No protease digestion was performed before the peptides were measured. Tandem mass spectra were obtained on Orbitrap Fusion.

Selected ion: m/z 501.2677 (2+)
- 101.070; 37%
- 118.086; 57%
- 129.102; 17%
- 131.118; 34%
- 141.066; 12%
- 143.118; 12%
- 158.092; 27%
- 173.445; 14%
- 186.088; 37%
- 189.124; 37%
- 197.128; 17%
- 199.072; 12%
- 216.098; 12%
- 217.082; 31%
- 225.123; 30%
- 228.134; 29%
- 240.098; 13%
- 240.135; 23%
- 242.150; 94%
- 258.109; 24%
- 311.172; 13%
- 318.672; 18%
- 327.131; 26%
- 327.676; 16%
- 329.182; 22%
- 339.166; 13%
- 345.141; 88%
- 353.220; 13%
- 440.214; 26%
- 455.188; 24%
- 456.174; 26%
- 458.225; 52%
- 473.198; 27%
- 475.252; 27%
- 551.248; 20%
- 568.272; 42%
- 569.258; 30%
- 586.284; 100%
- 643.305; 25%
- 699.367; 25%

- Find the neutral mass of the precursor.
  Computed: 1000.521 Da. Method: (m/z − 1.00728) × 2.

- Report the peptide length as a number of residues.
  9 residues in total.

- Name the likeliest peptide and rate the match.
  IQSEQINAV
Reliability: firm

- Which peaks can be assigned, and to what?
  586.284 = b5; 242.150 = b2; 345.141 = internal QSE; 118.086 = y1; 458.225 = b4; 568.272 = b5-H2O; 186.088 = internal NA; 101.070 = imm Q; 189.124 = y2; 217.082 = internal SE; 225.123 = b2-NH3; 569.258 = b5-NH3; 228.134 = internal IN; 158.092 = internal NA-CO; 473.198 = internal QSEQ; 327.131 = internal QSE-H2O; 440.214 = b4-H2O; 699.367 = b6; 258.109 = internal EQ; 329.182 = b3; 240.098 = internal EQ-H2O; 311.172 = b3-H2O; 216.098 = internal QS; 199.072 = internal SE-H2O